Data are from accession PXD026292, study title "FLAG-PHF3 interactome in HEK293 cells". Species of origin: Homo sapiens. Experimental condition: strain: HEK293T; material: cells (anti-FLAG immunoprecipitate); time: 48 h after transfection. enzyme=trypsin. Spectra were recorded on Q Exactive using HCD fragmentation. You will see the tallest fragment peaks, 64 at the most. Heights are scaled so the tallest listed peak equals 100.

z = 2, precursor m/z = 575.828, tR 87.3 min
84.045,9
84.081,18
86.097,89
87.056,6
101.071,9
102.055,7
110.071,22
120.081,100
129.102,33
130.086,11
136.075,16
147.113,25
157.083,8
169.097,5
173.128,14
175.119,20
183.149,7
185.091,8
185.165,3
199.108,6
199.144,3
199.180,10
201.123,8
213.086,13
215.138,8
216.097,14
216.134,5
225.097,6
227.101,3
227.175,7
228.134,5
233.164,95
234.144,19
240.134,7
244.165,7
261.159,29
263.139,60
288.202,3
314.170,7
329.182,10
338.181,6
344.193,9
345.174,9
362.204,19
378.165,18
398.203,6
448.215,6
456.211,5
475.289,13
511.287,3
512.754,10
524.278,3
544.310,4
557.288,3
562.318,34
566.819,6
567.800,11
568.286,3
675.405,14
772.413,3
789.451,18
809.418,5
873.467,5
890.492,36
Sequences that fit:
1. FLTNLSIQSK [99%]
Mods: none | Chemical formula: C52H87N13O16 | Explained intensity: 69% | Bond coverage: 8 of 9 | Taxon: Homo sapiens | Peptide ends: one end was not made by the enzyme | Residues the ladder does not order: F1-L2
Assignments: y1 (147.113) | y2 (234.144) | y4 (475.289) | y5 (562.318) | y6 (675.405) | y8 (890.492) | b2 (261.159) | b3 (362.204) | b7 (789.451) | y1-H2O (129.102) | y1-NH3 (130.086) | y2-H2O (216.134) | y3-NH3 (345.174) | y5-H2O (544.310) | y8-NH3 (873.467) | b3-H2O (344.193) | b7-NH3 (772.413) | a2 (233.164) | p-H2O++ (566.819) | int(LS-CO) (173.128) | int(LS) (201.123) | int(LT) (215.138) | int(TN) (216.097) | int(NL) (228.134) | int(LTN) (329.182) | Q-NH3 immonium (84.045) | K-NH3 immonium (84.081) | L/I immonium (86.097) | N immonium (87.056) | Q immonium (101.071) | F immonium (120.081)